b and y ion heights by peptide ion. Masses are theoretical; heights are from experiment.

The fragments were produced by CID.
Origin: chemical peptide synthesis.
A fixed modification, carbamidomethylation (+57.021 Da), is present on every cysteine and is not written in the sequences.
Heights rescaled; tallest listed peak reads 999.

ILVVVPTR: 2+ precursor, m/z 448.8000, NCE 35
227.175 = 490 (b2)
326.244 = 250 (b3)
335.716 = 150 (y6++)
373.219 = 220 (y3)
392.258 = 20 (y7++)
425.312 = 190 (b4)
472.288 = 280 (y4)
524.381 = 180 (b5)
571.356 = 480 (y5)
670.425 = 999 (y6)
783.509 = 20 (y7)

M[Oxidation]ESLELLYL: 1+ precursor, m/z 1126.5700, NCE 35
477.201 = 20 (b4)
521.333 = 10 (y4)
606.244 = 50 (b5)
650.376 = 10 (y5)
719.328 = 110 (b6)
763.460 = 20 (y6)
832.412 = 569 (b7)
995.475 = 999 (b8)

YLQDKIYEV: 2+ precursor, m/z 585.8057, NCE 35
247.129 = 110 (y2)
277.155 = 270 (b2)
324.671 = 250 (b5++)
381.213 = 10 (b6++)
405.213 = 130 (b3)
410.192 = 170 (y3)
447.732 = 150 (y7++)
462.745 = 30 (b7++)
504.274 = 50 (y8++)
520.240 = 110 (b4)
523.276 = 90 (y4)
527.266 = 999 (b8++)
648.335 = 130 (b5)
651.371 = 40 (y5)
761.419 = 320 (b6)
766.398 = 280 (y6)
894.457 = 649 (y7)
924.483 = 659 (b7)
1007.541 = 20 (y8)
1053.525 = 500 (b8)